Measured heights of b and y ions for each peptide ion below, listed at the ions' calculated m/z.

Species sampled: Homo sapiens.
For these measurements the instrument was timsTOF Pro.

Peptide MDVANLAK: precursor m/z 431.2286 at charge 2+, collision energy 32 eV
- 331.234  86.6% = y3
- 417.180  33.5% = b4
- 445.277  100.0% = y4
- 516.314  43.6% = y5
- 615.382  12.1% = y6
- 730.409  54.3% = y7

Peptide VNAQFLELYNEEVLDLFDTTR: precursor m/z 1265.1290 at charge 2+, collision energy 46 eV
- 413.214  48.9% = b4
- 492.241  61.3% = y4
- 560.283  64.3% = b5
- 639.310  66.4% = y5
- 752.394  29.2% = y6
- 802.409  59.9% = b7
- 867.421  100.0% = y7
- 915.493  49.6% = b8
- 980.505  45.3% = y8
- 1078.557  54.7% = b9
- 1079.573  32.8% = y9
- 1208.616  54.0% = y10
- 1321.642  38.7% = b11
- 1450.685  35.8% = b12
- 1451.701  37.2% = y12

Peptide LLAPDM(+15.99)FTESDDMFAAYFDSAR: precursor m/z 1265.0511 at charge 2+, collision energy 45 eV
- 333.188  100.0% = y3
- 448.215  82.5% = y4
- 595.283  82.5% = y5
- 657.328  60.5% = b6
- 758.347  90.3% = y6
- 804.396  71.9% = b7
- 829.384  53.5% = y7
- 1034.486  56.2% = b9
- 1482.613  7.9% = b13

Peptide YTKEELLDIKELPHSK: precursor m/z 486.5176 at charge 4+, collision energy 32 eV
- 468.257  100.0% = y4
- 522.256  44.4% = b4
- 581.341  45.7% = y5
- 710.383  55.6% = y6
- 711.404  36.4% = y12++
- 764.383  32.7% = b6
- 838.478  50.0% = y7
- 898.975  35.2% = b15++
- 992.494  28.4% = b8
- 1066.589  21.6% = y9

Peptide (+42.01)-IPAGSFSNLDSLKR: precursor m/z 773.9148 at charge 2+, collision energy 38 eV
- 503.330  90.7% = y4
- 615.314  100.0% = b6
- 618.357  97.7% = y5
- 702.346  87.2% = b7
- 731.441  81.4% = y6
- 929.473  27.9% = b9
- 1079.584  74.4% = y9